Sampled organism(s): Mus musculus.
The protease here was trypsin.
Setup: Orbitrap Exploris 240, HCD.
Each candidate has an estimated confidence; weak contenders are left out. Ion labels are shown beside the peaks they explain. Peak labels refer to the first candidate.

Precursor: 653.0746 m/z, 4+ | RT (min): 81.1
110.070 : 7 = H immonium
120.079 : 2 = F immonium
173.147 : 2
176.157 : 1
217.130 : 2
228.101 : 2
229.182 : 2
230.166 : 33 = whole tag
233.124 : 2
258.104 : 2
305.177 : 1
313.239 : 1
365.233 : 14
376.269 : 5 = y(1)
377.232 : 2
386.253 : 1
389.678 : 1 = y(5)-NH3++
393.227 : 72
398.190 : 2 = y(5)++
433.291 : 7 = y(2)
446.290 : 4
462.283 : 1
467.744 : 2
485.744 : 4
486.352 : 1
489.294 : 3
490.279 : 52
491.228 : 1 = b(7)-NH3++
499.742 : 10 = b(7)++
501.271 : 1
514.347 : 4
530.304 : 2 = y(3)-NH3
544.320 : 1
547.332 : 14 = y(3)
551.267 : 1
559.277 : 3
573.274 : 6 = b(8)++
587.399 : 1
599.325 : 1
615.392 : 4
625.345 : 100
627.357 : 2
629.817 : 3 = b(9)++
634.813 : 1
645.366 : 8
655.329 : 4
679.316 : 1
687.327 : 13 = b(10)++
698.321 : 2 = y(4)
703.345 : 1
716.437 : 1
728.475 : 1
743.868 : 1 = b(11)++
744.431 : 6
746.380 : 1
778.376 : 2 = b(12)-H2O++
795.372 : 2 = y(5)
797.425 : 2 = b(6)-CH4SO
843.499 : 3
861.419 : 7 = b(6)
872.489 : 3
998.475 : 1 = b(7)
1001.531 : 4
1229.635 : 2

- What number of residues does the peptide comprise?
  Peptide length = 19 residues.

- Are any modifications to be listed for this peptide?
  Yes, it bears a TMT 6/10/11-plex tag on the N-terminus, oxidation on M2, trioxidation on C16 and a TMT 6/10/11-plex tag on K19.

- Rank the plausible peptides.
  1. [+229.1629]-VM[+15.9949]AEANHFIDLSQIPC[+47.9847]NGK[+229.1629]: 90%

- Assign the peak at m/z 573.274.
  m/z 573.274 is assigned as b(8)++, that is, the first 8 residues (VMAEANHF), charge 2+.

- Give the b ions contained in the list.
  b6, b7, b8, b9, b10 and b11.

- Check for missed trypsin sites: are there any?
  Zero missed sites.